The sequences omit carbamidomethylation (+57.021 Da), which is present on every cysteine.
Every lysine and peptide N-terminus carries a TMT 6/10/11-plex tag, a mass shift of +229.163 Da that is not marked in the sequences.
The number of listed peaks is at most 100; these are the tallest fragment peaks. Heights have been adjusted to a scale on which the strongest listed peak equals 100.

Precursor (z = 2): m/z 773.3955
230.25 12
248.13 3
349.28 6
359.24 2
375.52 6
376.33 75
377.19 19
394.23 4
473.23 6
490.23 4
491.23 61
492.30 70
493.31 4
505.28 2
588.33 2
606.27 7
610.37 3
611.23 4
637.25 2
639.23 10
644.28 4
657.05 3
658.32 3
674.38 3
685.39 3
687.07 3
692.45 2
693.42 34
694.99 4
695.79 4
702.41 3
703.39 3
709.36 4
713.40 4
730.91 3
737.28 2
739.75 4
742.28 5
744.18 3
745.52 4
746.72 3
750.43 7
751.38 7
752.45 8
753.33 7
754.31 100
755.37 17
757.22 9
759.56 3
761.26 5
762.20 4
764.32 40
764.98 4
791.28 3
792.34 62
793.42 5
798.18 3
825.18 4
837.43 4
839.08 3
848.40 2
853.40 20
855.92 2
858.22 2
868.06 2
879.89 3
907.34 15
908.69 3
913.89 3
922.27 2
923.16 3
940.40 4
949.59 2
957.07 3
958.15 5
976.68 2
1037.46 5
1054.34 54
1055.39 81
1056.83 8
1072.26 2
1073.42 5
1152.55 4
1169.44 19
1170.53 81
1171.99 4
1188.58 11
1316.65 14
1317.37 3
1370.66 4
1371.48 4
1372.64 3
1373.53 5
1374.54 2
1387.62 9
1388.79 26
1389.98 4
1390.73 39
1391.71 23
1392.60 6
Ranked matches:
1) FDFDVSDDK, 99%
Chemical formula: C64[13C]8H106N12[15N]2O23
Monoisotopic mass: 1544.7764 Da
Mass error: +0.0 ppm
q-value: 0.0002
Observed mass: 1544.776 Da
Identified fragments: a1 (349.28), y1-NH3 (359.24), y1 (376.33), b1 (377.19), y2-H2O (473.23), y2 (491.23), b2 (492.30), b2 M+1 (493.31), y3-H2O (588.33), y3 (606.27), a3 (611.23), b3 (639.23), y4 (693.42), b4 (754.31), b4 M+1 (755.37), precursor-H2O++ (764.32), y5 (792.34), y5 M+1 (793.42), b5 (853.40), y6 (907.34), b6 (940.40), y7 (1054.34), b7 (1055.39), y8 (1169.44), b8 (1170.53)

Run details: Species: Mus musculus. Recorded for this sample: material: liver; strain: Collaborative Cross inbred strains (mixed); mixed: 10 Collaborative Cross mice of both sexes plus pooled reference channel. Enzyme used for proteolysis: trypsin. Fragmentation by CID; spectra measured on Orbitrap Fusion Lumos. MS2 resolution: low (0.5 m/z tolerance).